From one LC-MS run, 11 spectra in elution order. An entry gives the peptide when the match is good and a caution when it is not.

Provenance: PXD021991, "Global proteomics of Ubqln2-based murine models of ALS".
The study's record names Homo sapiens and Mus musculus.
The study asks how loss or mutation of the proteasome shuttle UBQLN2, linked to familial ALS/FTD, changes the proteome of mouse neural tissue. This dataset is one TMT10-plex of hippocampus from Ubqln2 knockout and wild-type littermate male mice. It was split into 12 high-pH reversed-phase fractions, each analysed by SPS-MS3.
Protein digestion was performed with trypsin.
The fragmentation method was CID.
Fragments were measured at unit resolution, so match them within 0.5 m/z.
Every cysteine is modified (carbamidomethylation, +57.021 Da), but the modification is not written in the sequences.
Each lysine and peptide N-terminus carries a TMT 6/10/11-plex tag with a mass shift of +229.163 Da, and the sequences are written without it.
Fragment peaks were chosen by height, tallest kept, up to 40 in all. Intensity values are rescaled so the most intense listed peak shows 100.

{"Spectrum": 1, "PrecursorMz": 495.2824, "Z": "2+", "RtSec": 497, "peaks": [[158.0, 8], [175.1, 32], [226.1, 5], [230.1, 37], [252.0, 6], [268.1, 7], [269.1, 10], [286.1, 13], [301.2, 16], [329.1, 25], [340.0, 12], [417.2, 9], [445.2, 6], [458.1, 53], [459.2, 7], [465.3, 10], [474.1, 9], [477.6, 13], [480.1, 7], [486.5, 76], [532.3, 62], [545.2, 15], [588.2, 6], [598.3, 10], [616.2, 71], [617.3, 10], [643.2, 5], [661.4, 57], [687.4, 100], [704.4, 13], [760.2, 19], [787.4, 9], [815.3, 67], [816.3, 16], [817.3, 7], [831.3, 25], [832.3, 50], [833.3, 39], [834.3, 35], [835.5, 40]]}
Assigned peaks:
158.0: y1-NH3
175.1: y1
286.1: y2-NH3
301.2: a1
329.1: b1
445.2: y4
458.1: b2
459.2: b2 13C
486.5: parent-H2O++
532.3: y5
545.2: b3
588.2: a4
598.3: b4-H2O
616.2: b4
617.3: b4 13C
643.2: y6-H2O
661.4: y6
687.4: b5
787.4: a6
815.3: b6
816.3: b6 13C
Putative peptide: VESAAQR
Certainty: highly likely
Explained intensity: 65%; Source protein: Rap1 GTPase-activating protein 1 (Rap1gap, A2ALS5); Residues whose order the peaks leave open: none

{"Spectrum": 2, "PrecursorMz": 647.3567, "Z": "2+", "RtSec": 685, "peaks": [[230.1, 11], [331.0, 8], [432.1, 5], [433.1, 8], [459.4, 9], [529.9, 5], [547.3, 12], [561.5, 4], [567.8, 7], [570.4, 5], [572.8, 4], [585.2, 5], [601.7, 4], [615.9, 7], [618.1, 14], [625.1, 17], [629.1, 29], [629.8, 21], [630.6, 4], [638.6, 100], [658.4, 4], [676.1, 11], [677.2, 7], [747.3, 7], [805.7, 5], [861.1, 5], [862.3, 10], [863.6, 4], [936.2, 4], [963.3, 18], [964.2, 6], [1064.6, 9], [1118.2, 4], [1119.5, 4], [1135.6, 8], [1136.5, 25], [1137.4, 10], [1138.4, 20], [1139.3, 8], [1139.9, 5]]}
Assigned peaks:
331.0: b1
432.1: b2
433.1: y2
547.3: y3
618.1: b4
638.6: parent-H2O++
658.4: y4-H2O
676.1: y4
747.3: b5
861.1: b6
862.3: y6
963.3: y7
964.2: y7 13C
Putative peptide: TTGEENGK
Certainty: highly likely
Explained intensity: 46%; Residues whose order the peaks leave open: G3-E4, G7-K8

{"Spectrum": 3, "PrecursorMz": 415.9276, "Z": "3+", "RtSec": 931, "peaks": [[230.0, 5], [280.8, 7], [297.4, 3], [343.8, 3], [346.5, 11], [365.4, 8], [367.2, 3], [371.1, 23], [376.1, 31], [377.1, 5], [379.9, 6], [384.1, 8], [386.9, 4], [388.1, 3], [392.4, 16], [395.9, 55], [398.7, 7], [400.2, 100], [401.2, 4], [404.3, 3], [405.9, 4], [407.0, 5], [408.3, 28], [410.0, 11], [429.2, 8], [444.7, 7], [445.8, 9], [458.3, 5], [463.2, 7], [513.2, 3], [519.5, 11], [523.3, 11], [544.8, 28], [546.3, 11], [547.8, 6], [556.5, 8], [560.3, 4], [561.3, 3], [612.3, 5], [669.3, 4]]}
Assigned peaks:
343.8: b5++
376.1: y1
377.1: y1 13C
392.4: b6++
410.0: parent-H2O+++
463.2: y2
560.3: y3
Putative peptide: RSGVGPSK
Certainty: about even

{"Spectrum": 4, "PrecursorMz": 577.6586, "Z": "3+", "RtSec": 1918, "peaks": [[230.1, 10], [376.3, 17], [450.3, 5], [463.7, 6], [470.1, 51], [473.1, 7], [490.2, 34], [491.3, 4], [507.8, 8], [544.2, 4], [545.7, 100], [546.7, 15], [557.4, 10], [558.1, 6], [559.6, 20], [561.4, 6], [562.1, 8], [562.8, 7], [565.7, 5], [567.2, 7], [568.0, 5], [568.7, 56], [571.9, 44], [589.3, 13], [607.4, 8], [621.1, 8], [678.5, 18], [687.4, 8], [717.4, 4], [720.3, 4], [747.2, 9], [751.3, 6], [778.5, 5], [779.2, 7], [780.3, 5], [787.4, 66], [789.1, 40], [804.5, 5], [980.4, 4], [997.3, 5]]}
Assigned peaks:
376.3: y1
490.2: y2
491.3: y2 13C
507.8: b6++
562.8: b7-H2O++
565.7: y7++
589.3: y3
621.1: b8++
678.5: b9++ or y9-H2O++
687.4: y9++
717.4: y4
747.2: b4-NH3
804.5: y5
Putative peptide: QRSYYSQVNK
Certainty: almost certain
Explained intensity: 22%; Residues whose order the peaks leave open: R2-S3

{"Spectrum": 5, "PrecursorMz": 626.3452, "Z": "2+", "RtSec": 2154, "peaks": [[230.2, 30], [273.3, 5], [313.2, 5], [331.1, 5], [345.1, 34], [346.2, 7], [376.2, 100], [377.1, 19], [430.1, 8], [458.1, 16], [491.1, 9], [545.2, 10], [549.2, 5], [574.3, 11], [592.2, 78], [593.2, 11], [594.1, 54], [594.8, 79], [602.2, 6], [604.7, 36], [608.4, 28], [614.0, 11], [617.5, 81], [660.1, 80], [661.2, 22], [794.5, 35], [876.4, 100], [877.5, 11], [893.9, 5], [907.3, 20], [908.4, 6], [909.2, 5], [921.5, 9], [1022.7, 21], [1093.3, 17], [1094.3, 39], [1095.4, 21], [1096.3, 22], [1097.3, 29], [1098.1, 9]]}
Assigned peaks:
345.1: b1
376.2: y1
377.1: y1 13C
430.1: a2
458.1: b2
491.1: y2
545.2: b3
574.3: y3-H2O
592.2: y3
593.2: y3 13C
617.5: parent-H2O++
660.1: b4
661.2: b4 13C
794.5: y5
876.4: b6
877.5: b6 13C
907.3: y6
908.4: y6 13C
Putative peptide: DLSDTDK
Certainty: highly likely
Explained intensity: 59%; Source protein: A-kinase anchor protein 13 (Akap13, E9Q394); Residues whose order the peaks leave open: none

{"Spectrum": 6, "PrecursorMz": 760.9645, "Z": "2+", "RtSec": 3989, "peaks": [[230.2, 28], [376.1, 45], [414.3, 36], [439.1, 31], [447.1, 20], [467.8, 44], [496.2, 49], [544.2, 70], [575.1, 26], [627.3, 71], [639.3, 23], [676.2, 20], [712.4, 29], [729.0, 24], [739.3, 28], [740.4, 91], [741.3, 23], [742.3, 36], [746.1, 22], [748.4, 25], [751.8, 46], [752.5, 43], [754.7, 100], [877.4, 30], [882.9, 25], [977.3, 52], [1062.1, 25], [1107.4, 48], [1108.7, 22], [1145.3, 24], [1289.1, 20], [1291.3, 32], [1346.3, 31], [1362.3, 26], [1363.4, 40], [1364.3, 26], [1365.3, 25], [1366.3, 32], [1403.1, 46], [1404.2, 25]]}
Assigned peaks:
376.1: y1
414.3: b2
447.1: y2
544.2: y3
639.3: b4
739.3: a5
751.8: parent-H2O++
754.7: y5
977.3: b7
1107.4: y8
1145.3: b9
Putative peptide: PSPQQPIPAK
Certainty: more likely than not

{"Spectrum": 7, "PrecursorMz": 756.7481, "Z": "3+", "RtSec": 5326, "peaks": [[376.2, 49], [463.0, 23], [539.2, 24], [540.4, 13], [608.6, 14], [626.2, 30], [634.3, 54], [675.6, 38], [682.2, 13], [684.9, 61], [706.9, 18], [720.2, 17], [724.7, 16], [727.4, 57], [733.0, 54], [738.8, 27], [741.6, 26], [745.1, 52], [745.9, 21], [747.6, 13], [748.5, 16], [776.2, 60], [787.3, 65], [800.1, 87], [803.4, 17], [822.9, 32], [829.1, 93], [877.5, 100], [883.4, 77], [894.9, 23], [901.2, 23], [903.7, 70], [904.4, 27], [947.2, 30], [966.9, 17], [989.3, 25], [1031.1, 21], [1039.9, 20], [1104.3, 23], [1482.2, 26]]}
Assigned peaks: nothing assigned
Putative peptide: no confident match

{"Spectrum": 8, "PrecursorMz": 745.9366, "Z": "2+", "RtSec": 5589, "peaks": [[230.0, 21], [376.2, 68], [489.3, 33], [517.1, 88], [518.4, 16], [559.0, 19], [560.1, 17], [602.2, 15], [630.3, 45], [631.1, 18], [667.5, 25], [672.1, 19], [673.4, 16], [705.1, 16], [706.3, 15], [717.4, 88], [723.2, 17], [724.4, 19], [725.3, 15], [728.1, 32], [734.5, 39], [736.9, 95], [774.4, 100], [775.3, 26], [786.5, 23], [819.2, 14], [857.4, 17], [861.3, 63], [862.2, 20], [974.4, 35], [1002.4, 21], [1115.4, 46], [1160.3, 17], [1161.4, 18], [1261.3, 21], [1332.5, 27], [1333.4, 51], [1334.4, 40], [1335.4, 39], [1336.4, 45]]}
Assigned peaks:
376.2: y1
489.3: a3
517.1: b3
602.2: a4
630.3: b4
705.1: y4
736.9: parent-H2O++
786.5: b5
857.4: b6
861.3: y5
862.2: y5 13C
974.4: y6
1115.4: b8
Putative peptide: ASELRAEEK
Certainty: less likely
Not ruled out: TVM[Oxidation]GAAPELK, less likely
Different peptides fit this precursor.

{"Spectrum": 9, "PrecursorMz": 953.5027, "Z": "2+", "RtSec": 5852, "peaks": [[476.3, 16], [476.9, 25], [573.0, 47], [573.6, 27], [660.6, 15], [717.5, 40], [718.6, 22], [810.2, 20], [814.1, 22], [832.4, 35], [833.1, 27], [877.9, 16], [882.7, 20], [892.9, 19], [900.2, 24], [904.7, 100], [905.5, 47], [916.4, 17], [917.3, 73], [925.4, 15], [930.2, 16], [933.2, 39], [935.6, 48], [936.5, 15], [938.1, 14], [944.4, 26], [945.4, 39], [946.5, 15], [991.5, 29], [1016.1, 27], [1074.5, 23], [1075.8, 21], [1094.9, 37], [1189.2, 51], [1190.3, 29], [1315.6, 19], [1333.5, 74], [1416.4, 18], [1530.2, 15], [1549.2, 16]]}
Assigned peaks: nothing assigned
Putative peptide: not identified

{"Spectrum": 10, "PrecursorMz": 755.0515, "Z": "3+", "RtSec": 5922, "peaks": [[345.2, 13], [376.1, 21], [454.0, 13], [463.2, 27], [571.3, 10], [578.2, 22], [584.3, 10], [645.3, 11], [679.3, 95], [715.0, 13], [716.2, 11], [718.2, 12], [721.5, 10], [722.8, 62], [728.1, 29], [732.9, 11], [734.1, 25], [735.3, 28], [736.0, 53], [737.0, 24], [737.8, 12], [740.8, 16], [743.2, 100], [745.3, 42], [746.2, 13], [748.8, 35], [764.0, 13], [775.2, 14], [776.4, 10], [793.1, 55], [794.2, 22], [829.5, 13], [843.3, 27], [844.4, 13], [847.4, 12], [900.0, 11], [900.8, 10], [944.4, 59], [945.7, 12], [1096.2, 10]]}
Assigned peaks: nothing assigned
Putative peptide: no reliable match

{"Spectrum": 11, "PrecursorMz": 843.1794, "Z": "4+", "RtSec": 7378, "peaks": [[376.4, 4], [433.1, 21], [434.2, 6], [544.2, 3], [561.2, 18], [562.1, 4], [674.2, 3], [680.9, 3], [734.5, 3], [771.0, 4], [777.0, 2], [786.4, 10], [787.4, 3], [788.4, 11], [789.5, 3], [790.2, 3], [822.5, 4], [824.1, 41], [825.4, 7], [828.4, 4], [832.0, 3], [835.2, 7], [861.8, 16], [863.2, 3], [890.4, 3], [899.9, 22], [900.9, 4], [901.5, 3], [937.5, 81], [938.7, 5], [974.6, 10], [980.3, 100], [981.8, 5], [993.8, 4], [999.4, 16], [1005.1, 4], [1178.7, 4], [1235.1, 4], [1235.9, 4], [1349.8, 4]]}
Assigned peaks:
433.1: y2
434.2: y2 13C
544.2: y3-NH3
561.2: y3
562.1: y3 13C
674.2: y4
788.4: y5
789.5: y5 13C
824.1: b19+++
861.8: b20+++
899.9: y14-H2O++
901.5: y6
937.5: b22+++
1178.7: b18++
1235.1: b19++
Putative peptide: EREHNFQPGDNVEVCEGELINLQGK
Certainty: highly likely
Explained intensity: 52%; Residues whose order the peaks leave open: E1-E18, G24-K25